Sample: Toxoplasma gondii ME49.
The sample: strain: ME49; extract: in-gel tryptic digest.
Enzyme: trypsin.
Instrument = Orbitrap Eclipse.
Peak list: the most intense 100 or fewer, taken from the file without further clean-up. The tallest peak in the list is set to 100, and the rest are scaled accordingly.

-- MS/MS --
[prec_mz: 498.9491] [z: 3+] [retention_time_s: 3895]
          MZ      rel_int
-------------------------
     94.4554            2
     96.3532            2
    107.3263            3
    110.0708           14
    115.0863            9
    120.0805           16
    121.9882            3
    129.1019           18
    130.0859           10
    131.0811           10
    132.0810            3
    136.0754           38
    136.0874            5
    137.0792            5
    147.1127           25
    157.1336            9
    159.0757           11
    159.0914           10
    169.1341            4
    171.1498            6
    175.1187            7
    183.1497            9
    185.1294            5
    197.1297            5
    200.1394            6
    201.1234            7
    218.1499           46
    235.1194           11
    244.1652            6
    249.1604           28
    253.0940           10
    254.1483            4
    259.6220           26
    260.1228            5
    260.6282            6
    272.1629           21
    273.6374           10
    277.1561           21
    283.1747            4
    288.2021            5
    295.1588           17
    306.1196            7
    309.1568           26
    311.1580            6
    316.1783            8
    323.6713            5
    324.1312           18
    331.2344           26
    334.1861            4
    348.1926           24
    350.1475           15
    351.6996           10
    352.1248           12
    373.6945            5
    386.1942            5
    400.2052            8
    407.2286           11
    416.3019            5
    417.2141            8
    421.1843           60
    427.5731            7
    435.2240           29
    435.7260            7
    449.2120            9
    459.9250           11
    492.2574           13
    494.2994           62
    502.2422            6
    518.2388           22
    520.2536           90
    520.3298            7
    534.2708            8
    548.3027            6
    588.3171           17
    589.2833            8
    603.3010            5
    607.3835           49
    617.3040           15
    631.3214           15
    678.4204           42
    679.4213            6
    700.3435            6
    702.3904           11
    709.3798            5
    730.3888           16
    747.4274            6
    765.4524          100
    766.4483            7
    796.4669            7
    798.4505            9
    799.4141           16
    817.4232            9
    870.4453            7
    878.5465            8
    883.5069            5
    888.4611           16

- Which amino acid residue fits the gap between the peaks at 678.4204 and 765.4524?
  Measured gap 87.0320 versus residue mass 87.0320: a match to serine (S).

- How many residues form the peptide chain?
  Its length is 14 residues.

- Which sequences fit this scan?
  VPHDAPLSALYIAK
Conf.: 99%

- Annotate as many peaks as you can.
  - y1 +K, 147.1127
- y2 +A, 218.1499
- y3 +I, 331.2344
- y4 +Y, 494.2994
- y5 +L, 607.3835
- y6 +A, 678.4204
- y7 +S, 765.4524
- b2 +VP, 197.1297
- b3 +H, 334.1861
- b4 +D, 449.2120
- b5 +A, 520.2536
- b6 +P, 617.3040
- b6 2+, 309.1568
- b7 +L, 730.3888
- b8 +S, 817.4232
- b9 +A, 888.4611
- y1-H2O, 129.1019
- y1-NH3, 130.0859
- y2-H2O, 200.1394
- y2-NH3, 201.1234
- b3-H2O, 316.1783
- b5-H2O, 502.2422
- b8-H2O, 799.4141
- b8-H2O 2+, 400.2052
- b9-H2O, 870.4453
- a2, 169.1341
- a5, 492.2574
- a7, 702.3904
- internal-SA-CO, 131.0811
- internal-AL-CO, 157.1336
- internal-SA, 159.0757
- internal-AL, 185.1294
- internal-PH, 235.1194
- internal-LY-CO, 249.1604
- internal-HD, 253.0940
- internal-LSA-H2O, 254.1483
- internal-LSA, 272.1629
- internal-LY, 277.1561
- internal-HDA, 324.1312
- internal-ALY, 348.1926
- internal-PHD, 350.1475
- internal-PHDA, 421.1843
- internal-SALY, 435.2240
- internal-PHDAP, 518.2388
- internal-PHDAPL, 631.3214
- immonium H, 110.0708
- immonium Y, 136.0754
- immonium Y 13C, 137.0792
- y6 13C, 679.4213